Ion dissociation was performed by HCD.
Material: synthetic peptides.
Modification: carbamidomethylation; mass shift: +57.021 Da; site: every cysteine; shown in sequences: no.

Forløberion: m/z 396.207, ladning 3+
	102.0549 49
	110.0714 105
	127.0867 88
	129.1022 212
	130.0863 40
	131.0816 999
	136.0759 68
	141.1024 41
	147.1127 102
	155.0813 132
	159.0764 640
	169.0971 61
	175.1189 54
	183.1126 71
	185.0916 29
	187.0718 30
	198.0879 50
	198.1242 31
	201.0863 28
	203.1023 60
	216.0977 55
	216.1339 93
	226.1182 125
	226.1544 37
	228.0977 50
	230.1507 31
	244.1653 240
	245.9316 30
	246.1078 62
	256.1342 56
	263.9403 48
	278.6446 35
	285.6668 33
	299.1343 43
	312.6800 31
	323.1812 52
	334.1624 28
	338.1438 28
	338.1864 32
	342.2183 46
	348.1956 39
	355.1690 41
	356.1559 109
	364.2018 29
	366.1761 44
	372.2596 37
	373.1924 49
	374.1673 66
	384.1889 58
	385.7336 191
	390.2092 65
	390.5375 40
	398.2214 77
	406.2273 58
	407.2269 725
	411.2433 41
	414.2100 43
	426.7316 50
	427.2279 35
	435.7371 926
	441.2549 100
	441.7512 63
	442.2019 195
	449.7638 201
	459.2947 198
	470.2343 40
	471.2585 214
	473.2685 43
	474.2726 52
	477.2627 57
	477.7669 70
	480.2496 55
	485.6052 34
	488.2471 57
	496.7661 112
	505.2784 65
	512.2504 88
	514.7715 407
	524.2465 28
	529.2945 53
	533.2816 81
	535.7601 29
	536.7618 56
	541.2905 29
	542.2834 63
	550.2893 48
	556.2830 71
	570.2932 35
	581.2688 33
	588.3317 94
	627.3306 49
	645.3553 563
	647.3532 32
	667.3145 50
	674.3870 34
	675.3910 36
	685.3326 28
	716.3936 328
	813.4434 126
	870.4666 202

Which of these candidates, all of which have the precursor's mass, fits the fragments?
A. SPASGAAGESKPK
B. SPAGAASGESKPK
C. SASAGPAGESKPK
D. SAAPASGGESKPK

(C)

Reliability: 99%
Fragment ions: 147.1127: y1, 244.1653: y2, 372.2596: y3, 459.2947: y4, 230.1507: y4^2+, 588.3317: y5, 645.3553: y6, 323.1812: y6^2+, 716.3936: y7, 813.4434: y8, 407.2269: y8^2+, 870.4666: y9, 435.7371: y9^2+, 471.2585: y10^2+, 514.7715: y11^2+, 550.2893: y12^2+, 159.0764: b2, 246.1078: b3, 374.1673: b5, 129.1022: y1-H2O, 130.0863: y1-NH3, 226.1544: y2-H2O, 285.6668: y5-H2O^2+, 398.2214: y8-H2O^2+, 426.7316: y9-H2O^2+, 427.2279: y9-NH3^2+, 541.2905: y12-H2O^2+, 228.0977: b3-H2O, 299.1343: b4-H2O, 356.1559: b5-H2O, 524.2465: b7-H2O, 581.2688: b8-H2O, 131.0816: a2, 127.0867: internal-GP-CO, 141.1024: internal-PA-CO, 155.0813: internal-GP, 169.0971: internal-PA, 187.0718: internal-GE, 198.0879: internal-SAG-H2O, 198.1242: internal-SK-H2O, 216.0977: internal-SAG, 216.1339: internal-SK, 226.1182: internal-AGP, 102.0549: imm(E)